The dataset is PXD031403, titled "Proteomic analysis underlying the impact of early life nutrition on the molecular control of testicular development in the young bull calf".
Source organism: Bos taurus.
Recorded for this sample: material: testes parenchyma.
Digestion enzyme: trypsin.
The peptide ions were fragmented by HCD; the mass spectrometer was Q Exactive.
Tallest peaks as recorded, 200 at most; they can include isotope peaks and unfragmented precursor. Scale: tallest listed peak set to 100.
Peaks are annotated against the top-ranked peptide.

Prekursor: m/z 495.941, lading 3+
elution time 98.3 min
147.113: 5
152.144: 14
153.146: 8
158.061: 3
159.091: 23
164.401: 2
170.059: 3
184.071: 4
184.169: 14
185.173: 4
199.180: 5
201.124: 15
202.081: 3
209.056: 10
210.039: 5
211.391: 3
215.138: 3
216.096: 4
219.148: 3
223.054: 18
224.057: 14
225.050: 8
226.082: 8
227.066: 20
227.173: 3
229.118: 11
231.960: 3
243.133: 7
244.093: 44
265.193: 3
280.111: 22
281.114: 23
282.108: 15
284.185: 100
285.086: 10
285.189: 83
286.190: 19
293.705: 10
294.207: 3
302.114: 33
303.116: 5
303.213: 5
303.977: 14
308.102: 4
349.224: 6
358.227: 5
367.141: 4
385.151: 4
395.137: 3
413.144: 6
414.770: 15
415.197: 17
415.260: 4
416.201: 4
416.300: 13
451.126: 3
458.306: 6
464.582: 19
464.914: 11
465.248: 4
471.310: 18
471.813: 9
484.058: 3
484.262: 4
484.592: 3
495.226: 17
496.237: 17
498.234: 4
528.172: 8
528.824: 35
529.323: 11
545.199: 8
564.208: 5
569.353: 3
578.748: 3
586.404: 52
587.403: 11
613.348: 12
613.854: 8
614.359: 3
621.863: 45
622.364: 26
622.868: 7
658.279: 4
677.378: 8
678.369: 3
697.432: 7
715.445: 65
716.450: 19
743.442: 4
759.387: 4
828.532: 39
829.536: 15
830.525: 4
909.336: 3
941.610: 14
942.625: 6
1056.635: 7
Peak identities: y1 at 147.113; imm W at 159.091; int(II-28) at 199.180; int(DI-28) at 201.124; int(IE-28) at 215.138; a2 at 216.096; b2-18 at 226.082; b2-17 at 227.066; int(II) at 227.173; int(DI) at 229.118; int(IE) at 243.133; b2 at 244.093; y4^2 at 265.193; y5^2 at 293.705; y5^2 iso1 at 294.207; int(WD) at 302.114; int(WD) iso1 at 303.116; y2 at 303.213; y6-18^2 at 349.224; y6^2 at 358.227; b3-17 at 413.144; y7^2 at 414.770; int(WDI) at 415.197; int(WDI) iso1 at 416.201; y3 at 416.300; y8^2 at 471.310; y8^2 iso1 at 471.813; b4-17 at 528.172; y9^2 at 528.824; y9^2 iso1 at 529.323; b4 at 545.199; y5 at 586.404; y5 iso1 at 587.403; y10-17^2 at 613.348; y10-17^2 iso1 at 613.854; y10-17^2 iso2 at 614.359; y10^2 at 621.863; y10^2 iso1 at 622.364; y10^2 iso2 at 622.868; b5 at 658.279; y11-17^2 at 677.378; y6-18 at 697.432; y6 at 715.445; y6 iso1 at 716.450; y7 at 828.532; y7 iso1 at 829.536; y8 at 941.610; y9 at 1056.635
First choice: DQWDIIEGLIRK
Estimated confidence: 0.99
Elemental formula: C67H108N18O20
Theoretical neutral mass: 1484.7987 Da
Intensity explained: 56%
From protein: 2,4-dienoyl-CoA reductase [(3E)-enoyl-CoA-producing], mitochondrial (DECR1, A0A3Q1LNW7)
Protein positions: 314-325
Precursor neutral mass: 1484.801 Da
Residues whose order the peaks leave open: D1-Q2